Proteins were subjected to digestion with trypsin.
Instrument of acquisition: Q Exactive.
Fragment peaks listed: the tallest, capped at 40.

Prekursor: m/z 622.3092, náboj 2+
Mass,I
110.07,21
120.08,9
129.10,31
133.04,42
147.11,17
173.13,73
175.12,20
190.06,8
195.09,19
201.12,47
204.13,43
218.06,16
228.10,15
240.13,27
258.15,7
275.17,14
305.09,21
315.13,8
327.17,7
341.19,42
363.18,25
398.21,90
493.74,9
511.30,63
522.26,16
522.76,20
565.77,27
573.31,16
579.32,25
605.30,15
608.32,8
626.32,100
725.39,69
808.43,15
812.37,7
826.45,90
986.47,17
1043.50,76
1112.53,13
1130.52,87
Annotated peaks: [(147.11, "y1 +K"), (204.13, "y2 +G"), (341.19, "y3 +H"), (398.21, "y4 +G"), (511.30, "y5 +I"), (626.32, "y6 +D"), (725.39, "y7 +V"), (826.45, "y8 +T"), (986.47, "y9 +C[+57.0215]"), (493.74, "y9 2+"), (1043.50, "y10 +G"), (522.26, "y10 2+"), (1130.52, "y11 +S"), (565.77, "y11 2+"), (201.12, "b2 +IS"), (258.15, "b3 +G"), (129.10, "y1-H2O"), (608.32, "y6-H2O"), (808.43, "y8-H2O"), (1112.53, "y11-H2O"), (240.13, "b3-H2O"), (173.13, "a2"), (190.06, "GC[+57.0215]-CO internal"), (195.09, "GH internal"), (218.06, "GC[+57.0215] internal"), (305.09, "SGC[+57.0215] internal"), (110.07, "Imm-H"), (133.04, "Imm-C(cam)"), (522.76, "y10 2+ 13C")]
Match: ISGC[+57.0215]TVDIGHGK
ID confidence: 99%
Close rivals: none
Mods: carbamidomethylation on C4 | Calculated monoisotopic mass: 1242.6027 Da | Mass error: +0.9 ppm | Explained intensity: 87% | Observed mass: 1242.604 Da